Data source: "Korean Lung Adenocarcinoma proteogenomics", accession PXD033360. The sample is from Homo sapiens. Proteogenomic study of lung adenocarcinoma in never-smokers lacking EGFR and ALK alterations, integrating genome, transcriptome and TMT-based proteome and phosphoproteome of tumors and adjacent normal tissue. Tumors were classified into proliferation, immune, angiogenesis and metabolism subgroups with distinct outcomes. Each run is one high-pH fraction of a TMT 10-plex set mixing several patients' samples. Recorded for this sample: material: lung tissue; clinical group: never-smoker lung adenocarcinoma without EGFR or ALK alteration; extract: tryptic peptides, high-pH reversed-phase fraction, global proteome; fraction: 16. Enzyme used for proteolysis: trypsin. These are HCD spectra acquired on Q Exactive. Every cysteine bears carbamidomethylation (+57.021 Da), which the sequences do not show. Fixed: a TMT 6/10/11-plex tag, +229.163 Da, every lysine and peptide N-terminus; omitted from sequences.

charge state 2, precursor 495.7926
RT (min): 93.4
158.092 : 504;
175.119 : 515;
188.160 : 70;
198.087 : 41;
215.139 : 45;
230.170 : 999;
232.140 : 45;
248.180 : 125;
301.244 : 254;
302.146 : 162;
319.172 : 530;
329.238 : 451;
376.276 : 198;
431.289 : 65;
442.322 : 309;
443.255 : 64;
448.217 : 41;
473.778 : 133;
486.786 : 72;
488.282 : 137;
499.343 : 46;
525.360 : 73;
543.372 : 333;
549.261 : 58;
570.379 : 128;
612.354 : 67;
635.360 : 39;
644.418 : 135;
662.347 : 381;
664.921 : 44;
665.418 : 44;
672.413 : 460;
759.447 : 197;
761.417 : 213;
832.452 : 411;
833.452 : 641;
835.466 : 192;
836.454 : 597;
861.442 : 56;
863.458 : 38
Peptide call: VLTESGR (prob. 99%)
Mods: only the fixed ones
Molecular formula: C39[13C]4H76N11[15N]O14
Mass error: -0.2 ppm
Share of listed intensity explained: 62%
Protein: Isoform M1 of Pyruvate kinase PKM (PKM, P14618-2)
Protein's organism: Homo sapiens
Explained peaks: 158.092 y1-NH3; 175.119 y1; 215.139 LT internal; 230.170 cleaved tag; 232.140 y2; 301.244 a1; 302.146 y3-NH3; 319.172 y3; 329.238 b1; 442.322 b2; 448.217 y4; 486.786 parent-H2O^2+; 525.360 b3-H2O; 543.372 b3; 549.261 y5; 644.418 a4; 662.347 y6; 672.413 b4; 759.447 b5